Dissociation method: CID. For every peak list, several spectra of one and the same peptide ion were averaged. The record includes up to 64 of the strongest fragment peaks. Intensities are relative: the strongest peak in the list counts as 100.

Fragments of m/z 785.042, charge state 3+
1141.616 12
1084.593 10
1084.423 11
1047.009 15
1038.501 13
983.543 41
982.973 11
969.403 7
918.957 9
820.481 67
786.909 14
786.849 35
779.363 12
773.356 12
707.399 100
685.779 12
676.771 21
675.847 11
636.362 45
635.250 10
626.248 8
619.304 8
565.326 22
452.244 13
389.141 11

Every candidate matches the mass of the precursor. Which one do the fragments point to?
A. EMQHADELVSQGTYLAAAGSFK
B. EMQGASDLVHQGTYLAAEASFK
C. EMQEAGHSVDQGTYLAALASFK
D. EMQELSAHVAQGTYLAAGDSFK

C. Series b and y, matched ions: 3 for A, 5 for B, 15 for C and 4 for D.

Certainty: almost certain, 99%
Marked peaks:
389.14	b3
452.24	y4
565.33	y5
626.25	b12-H2O 2+
635.25	b12 2+
636.36	y6
676.77	b13-H2O 2+
685.78	b13 2+
707.40	y7
779.36	precursor-NH3 3+
820.48	y8
969.40	b9
982.97	y19 2+
983.54	y9
1038.50	y20-NH3 2+
1047.01	y20 2+
1084.42	b10
1084.59	y10
1141.62	y11